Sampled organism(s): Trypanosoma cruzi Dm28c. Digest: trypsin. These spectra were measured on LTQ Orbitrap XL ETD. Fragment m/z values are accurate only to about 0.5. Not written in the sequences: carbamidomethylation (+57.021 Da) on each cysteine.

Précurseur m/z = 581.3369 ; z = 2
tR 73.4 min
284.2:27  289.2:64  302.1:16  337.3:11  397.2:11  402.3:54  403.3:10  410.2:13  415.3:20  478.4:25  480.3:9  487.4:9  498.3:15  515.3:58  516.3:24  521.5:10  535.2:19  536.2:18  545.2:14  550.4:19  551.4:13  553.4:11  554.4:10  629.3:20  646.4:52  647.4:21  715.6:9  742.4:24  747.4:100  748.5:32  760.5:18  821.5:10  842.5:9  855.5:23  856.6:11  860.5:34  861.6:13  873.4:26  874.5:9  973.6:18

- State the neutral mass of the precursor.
  1160.659 Da, calculated as (m/z − 1.00728) × 2.

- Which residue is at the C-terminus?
  It is arginine (R).

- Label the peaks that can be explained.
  {"289.2": "y3 +GGR", "402.3": "y4 +L", "515.3": "y5 +L", "646.4": "y6 +M", "747.4": "y7 +T", "860.5": "y8 +L", "973.6": "y9 +L", "487.4": "y9^2+", "302.1": "b3 +TSL", "415.3": "b4 +L", "760.5": "b7 +TML", "873.4": "b8 +L", "842.5": "y8-H2O", "284.2": "b3-H2O", "397.2": "b4-H2O", "742.4": "b7-H2O", "855.5": "b8-H2O", "498.3": "b5-H2O or y5-NH3", "629.3": "b6-H2O or y6-NH3", "403.3": "y4 isotope", "748.5": "y7 isotope", "856.6": "b8-H2O isotope", "861.6": "y8 isotope", "874.5": "b8 isotope"}

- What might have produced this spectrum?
  TSLLTMLLGGR (secure)

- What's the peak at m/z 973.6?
  The signal at m/z 973.6 corresponds to y9, namely the last 9 residues (LLTMLLGGR), charge 1+.

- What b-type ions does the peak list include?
  b3, b4, b7 and b8.

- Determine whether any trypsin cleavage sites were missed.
  Missed cleavages: none.

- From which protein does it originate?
  U5 small nuclear ribonucleoprotein component (TCDM_06669, V5AW74), residues 164 to 174.